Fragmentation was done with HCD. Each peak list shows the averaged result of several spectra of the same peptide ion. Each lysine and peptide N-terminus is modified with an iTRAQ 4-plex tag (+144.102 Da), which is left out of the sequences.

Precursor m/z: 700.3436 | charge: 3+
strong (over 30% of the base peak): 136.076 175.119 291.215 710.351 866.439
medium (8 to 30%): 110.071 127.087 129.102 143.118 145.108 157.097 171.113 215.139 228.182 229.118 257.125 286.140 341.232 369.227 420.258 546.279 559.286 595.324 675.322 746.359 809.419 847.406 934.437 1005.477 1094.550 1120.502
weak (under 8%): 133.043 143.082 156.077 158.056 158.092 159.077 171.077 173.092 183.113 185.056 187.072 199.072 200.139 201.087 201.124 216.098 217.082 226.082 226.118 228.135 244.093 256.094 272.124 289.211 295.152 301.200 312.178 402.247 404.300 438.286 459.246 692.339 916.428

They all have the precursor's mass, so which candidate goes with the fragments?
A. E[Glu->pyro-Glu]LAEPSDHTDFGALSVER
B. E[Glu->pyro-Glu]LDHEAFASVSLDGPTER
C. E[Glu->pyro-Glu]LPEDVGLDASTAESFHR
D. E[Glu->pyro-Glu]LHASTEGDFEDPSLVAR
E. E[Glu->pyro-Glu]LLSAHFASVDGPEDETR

E[Glu->pyro-Glu]LPEDVGLDASTAESFHR, labeled C.

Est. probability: 99%
Assigned peaks: 175.119 is y1, 312.178 is y2, 459.246 is y3, 546.279 is y4, 675.322 is y5, 746.359 is y6, 847.406 is y7, 934.437 is y8, 1005.477 is y9, 1120.502 is y10, 369.227 is b2, 595.324 is b4, 710.351 is b5, 809.419 is b6, 866.439 is b7, 1094.550 is b9, 158.092 is y1-NH3, 295.152 is y2-NH3, 916.428 is y8-H2O, 692.339 is b5-H2O, 341.232 is a2, 438.286 is a3, 129.102 is internal VG-CO, 143.118 is internal GL-CO, 157.097 is internal VG, 159.077 is internal AS, 171.113 is internal GL, 173.092 is internal TA, 187.072 is internal DA, 199.072 is internal ES-H2O, 201.087 is internal AE, 201.124 is internal LD-CO, 217.082 is internal ES, 229.118 is internal LD, 272.124 is internal DVG, 286.140 is internal GLD, 110.071 is imm. H, 145.108 is tag ion